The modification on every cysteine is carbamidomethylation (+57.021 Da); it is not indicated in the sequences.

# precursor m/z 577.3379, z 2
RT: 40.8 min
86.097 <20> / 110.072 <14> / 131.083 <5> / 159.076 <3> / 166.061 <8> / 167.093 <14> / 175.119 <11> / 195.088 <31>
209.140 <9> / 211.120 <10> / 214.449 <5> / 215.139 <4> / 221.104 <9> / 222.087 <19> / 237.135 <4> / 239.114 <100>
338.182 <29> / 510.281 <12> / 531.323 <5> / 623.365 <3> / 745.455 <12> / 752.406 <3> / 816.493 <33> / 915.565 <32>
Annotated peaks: y1+ +R = 175.119; y5+ = 531.323; y7+ +TI = 745.455; y8+ +A = 816.493; y9+ +V = 915.565; b2+ +TH = 239.114; b3+ +V = 338.182; b2-H2O+ = 221.104; a2+ = 211.120; int AS-CO = 131.083; int AS = 159.076; int HV-CO = 209.140; int TI = 215.139; int HV = 237.135; imm(L/I) = 86.097; imm(H) = 110.072
Ranking: {"THVATIVASVR": "high, 99%"}
Elemental formula: C50H88N16O15
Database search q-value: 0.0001

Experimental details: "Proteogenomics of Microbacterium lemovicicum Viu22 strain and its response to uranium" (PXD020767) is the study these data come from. Species: Microbacterium sp. LEw-1055. Experimental condition: strain: Viu22. Digest: trypsin. Instrument used: Q Exactive HF.